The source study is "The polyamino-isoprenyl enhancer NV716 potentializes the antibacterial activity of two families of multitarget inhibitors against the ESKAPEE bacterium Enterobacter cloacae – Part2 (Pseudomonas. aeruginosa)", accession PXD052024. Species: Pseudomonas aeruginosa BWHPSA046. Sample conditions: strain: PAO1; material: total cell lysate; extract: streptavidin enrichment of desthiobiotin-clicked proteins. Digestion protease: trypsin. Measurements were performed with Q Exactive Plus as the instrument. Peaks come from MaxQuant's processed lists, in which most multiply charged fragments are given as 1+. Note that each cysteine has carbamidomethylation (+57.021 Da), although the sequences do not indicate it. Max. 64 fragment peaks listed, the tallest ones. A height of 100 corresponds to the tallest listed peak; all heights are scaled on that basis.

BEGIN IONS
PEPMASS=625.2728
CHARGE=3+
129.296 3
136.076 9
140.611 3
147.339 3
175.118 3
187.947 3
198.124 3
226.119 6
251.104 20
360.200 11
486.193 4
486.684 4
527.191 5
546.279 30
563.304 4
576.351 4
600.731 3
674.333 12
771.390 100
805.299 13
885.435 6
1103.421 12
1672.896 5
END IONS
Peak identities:
* 175.118 = y1 +R
* 360.200 = y3 +AN
* 546.279 = y4 +W
* 674.333 = y5 +Q
* 771.390 = y6 +P
* 885.435 = y7 +N
* 805.299 = b6
* 1103.421 = b9 +PSN
* 600.731 = b10(2+) +P
* 486.193 = b8-18(2+)
* 486.684 = b8-17(2+)
* 251.104 = a2
* 198.124 = internal PQ-28
* 226.119 = internal PQ
* 136.076 = Y immonium
Possible peptides:
1) DYM[Oxidation]QHNPSNPQWANR: 99%
Mods: oxidation on M3; Molecular formula: C79H112N26O26S; Calculated mass: 1872.7962 Da; Error: +0.2 ppm; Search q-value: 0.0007; Observed mass: 1872.797 Da; Residues the ladder does not order: D1-N6, P7-S8, A13-N14